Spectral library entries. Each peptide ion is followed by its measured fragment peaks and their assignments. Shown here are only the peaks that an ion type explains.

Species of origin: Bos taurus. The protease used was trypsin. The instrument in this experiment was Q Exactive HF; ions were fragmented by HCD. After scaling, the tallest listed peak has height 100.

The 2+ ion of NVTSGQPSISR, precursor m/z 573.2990
BEGIN PEAKS
[186.12, 100] <a2>
[932.48, 93] <y9>
[559.32, 47] <y5>
[214.12, 37] <b2>
[831.43, 32] <y8>
[744.40, 18] <y7>
[175.12, 9] <y1>
[374.17, 7] <internal-TSGQ>
[189.09, 7] <internal-TS>
[315.17, 6] <b3>
[687.37, 6] <y6>
[298.14, 5] <b3-NH3>
[297.16, 5] <b3-H2O>
[262.15, 5] <y2>
[564.29, 4] <parent-H2O^2+>
[915.46, 4] <y9-NH3>
[914.47, 4] <y9-H2O>
[245.12, 3] <y2-NH3>
[201.12, 3] <internal-VT>
[197.09, 3] <b2-NH3>
END PEAKS
Assignment confidence: 99%